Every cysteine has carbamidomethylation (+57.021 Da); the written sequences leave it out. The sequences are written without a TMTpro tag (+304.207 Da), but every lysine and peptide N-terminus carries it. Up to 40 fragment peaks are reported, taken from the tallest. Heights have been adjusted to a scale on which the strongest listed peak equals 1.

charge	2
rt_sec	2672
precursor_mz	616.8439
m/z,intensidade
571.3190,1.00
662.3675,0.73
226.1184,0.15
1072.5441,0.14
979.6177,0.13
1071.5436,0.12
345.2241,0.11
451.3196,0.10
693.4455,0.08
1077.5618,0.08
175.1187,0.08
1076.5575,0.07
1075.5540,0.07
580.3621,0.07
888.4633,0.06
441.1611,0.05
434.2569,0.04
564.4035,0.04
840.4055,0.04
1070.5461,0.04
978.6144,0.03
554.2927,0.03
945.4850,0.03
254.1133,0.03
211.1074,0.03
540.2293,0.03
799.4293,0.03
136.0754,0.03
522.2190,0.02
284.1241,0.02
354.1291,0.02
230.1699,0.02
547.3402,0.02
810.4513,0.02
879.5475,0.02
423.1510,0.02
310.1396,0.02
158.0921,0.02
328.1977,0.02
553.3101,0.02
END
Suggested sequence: ELDPEGLR (99%)
Molecular formula: C47[13C]7H90N12[15N]2O18 | Precursor error: -0.0 ppm | Share of listed intensity explained: 60% | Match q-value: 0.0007 | Protein: Protein OS-9 (Os9, Q8K2C7) | Protein positions: 479-486 | Species: Mus musculus | Order not fixed by the main ion series: P4-E5
Assigned peaks:
mz,ion
571.3190,y5
662.3675,b3
345.2241,y3
175.1187,y1
888.4633,b5
434.2569,b1
554.2927,y5-NH3
945.4850,b6
799.4293,y7
284.1241,int. PEG
547.3402,b2
158.0921,y1-NH3
328.1977,y3-NH3
553.3101,y5-H2O

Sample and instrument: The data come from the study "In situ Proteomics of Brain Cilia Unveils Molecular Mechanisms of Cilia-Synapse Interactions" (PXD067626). Species: Mus musculus. Recorded for this sample: extract: streptavidin-enriched biotinylated proteins; fraction: fraction 1. Digestion of the proteins employed trypsin. The technique used to fragment the peptides was HCD.